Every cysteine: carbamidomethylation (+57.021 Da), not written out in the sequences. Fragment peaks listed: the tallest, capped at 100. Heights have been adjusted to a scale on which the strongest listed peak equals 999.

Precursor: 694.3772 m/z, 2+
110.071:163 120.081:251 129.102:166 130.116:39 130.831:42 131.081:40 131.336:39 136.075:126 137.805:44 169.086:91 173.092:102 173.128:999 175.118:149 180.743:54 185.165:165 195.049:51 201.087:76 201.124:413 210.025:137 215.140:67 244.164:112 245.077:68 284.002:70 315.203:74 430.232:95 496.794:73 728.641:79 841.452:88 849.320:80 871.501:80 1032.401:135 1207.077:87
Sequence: TVASSAVASALDAPK
Probability: 0.90
Next best: none in contention
Molecular formula: C59H102N16O22
Explained intensity: 46%
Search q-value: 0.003
Protein match: CobW C-terminal domain-containing protein (Synpcc7942_0956, Q31PN3)
Location: 2-16
Species: Synechococcus elongatus
Precursor neutral mass: 1386.740 Da
Fragment assignments: 129.102 -> y1-H2O, 173.128 -> a2, 201.124 -> b2, 244.164 -> y2, 315.203 -> y3, 430.232 -> y4, 871.501 -> y9

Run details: Organism: Synechococcus elongatus PCC 7942 = FACHB-805. The sample: strain: PCC 7942; material: cells; genotype: sucrose export strain (CscB-SPS); extract: streptavidin-enriched biotinylated proteins; comparison: NblS-APEX2 bait versus parent strain without fusion. The enzyme used for digestion was trypsin. The peptides were measured on Q Exactive. Processing: isotope clusters collapsed and converted to charge 1; other peaks left as measured.